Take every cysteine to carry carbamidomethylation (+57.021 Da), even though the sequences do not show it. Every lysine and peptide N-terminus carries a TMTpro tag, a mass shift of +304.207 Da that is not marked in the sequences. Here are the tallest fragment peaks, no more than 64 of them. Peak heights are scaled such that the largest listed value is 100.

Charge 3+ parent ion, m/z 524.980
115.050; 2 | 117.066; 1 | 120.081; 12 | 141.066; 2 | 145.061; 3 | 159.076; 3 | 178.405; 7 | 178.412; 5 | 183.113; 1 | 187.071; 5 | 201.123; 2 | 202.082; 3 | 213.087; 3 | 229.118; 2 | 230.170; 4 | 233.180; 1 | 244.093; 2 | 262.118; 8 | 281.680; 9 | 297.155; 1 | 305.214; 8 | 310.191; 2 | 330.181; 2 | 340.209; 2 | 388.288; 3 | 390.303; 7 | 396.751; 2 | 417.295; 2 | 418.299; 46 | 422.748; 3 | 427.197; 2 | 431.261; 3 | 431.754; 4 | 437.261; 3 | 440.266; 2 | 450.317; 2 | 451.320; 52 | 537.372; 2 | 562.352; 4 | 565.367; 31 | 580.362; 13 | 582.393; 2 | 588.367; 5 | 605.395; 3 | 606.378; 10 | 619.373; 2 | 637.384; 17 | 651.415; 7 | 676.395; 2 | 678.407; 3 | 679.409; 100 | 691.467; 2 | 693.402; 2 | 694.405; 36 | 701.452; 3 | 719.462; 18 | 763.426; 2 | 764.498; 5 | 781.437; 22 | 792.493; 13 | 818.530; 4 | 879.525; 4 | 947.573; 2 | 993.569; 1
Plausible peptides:
1) IFNLSGGEK (confident)
Calculated mass: 1571.9168 Da; Share of listed intensity explained: 80%; Cleavages seen: 8 of 8; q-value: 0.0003; Taxon: Homo sapiens; Measured neutral mass: 1571.918 Da
Marked peaks: 115.05 is int GG, 117.07 is int SG-CO, 120.08 is F immonium, 145.06 is int SG, 159.08 is int GE-CO, 183.11 is int LS-H2O, 187.07 is int GE, 201.12 is int LS, 202.08 is int SGG, 244.09 is int GGE, 262.12 is int FN, 281.68 is y2-H2O(2+), 305.21 is tag ion, 310.19 is y3-H2O(2+), 390.30 is a1, 418.30 is b1, 451.32 is y1, 537.37 is a2, 562.35 is y2-H2O, 565.37 is b2, 580.36 is y2, 619.37 is y3-H2O, 637.38 is y3, 651.42 is a3, 676.40 is y4-H2O, 679.41 is b3, 694.41 is y4, 763.43 is y5-H2O, 764.50 is a4, 781.44 is y5, 792.49 is b4, 879.53 is b5, 993.57 is b7

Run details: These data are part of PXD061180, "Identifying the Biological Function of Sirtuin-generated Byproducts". The biological source of the sample is Homo sapiens. Sample details: strain: HCT116; material: cell lysate; extract: soluble fraction after 48-58 °C heat gradient; multiplexed treatments: water control, O-acetyl-ADP-ribose, ADP-ribose, nicotinamide, NAD, AMP (1 mM each). Proteins were subjected to digestion with trypsin. Instrument = Orbitrap Fusion Lumos; fragmentation = HCD.